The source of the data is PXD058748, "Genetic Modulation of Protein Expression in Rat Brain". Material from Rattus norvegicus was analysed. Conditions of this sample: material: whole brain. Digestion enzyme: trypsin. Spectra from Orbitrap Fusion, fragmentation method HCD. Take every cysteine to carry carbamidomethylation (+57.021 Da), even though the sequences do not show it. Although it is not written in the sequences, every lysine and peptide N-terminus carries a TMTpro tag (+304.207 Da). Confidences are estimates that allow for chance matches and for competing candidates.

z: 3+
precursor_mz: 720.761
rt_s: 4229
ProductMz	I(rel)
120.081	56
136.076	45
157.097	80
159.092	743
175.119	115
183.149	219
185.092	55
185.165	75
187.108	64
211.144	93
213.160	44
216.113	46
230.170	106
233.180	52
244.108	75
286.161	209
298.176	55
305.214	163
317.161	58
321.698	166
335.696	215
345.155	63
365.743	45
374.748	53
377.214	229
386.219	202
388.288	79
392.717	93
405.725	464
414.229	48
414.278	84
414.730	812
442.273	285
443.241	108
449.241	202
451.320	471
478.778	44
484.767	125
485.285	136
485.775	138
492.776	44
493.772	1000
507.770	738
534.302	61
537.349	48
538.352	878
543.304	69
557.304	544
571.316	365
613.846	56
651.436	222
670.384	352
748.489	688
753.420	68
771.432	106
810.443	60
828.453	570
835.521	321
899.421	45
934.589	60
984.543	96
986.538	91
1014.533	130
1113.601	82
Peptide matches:
1) HEVTGWVLVSPLSK (99%)
Mods: only the fixed ones | Chemical formula: C88[13C]14H164N20[15N]4O26 | Monoisotopic mass: 2159.2600 Da | Intensity explained: 78% | Protein match: Insulin-like growth factor binding protein 7 (Igfbp7, F1M9B2) | Location: 318-331 | Neutral mass: 2159.261 Da | Residues the ladder does not order: none
Explained peaks:
451.320: y1 +K
538.352: y2 +S
651.436: y3 +L
748.489: y4 +P
374.748: y4++
835.521: y5 +S
934.589: y6 +V
442.273: b1 +H
571.316: b2 +E
286.161: b2++
670.384: b3 +V
335.696: b3++
771.432: b4 +T
386.219: b4++
828.453: b5 +G
414.730: b5++
1014.533: b6 +W
507.770: b6++
1113.601: b7 +V
557.304: b7++
613.846: b8++ +L
365.743: y4-H2O++
753.420: b4-H2O
377.214: b4-H2O++
810.443: b5-H2O
405.725: b5-H2O++
414.278: a1
986.538: a6
157.097: int SP-CO
183.149: int PL-CO
185.092: int SP
185.165: int VL-CO
187.108: int VS
211.144: int PL
213.160: int VL
216.113: int GW-CO
244.108: int GW
298.176: int SPL
345.155: int TGW
159.092: imm W
305.214: tag ion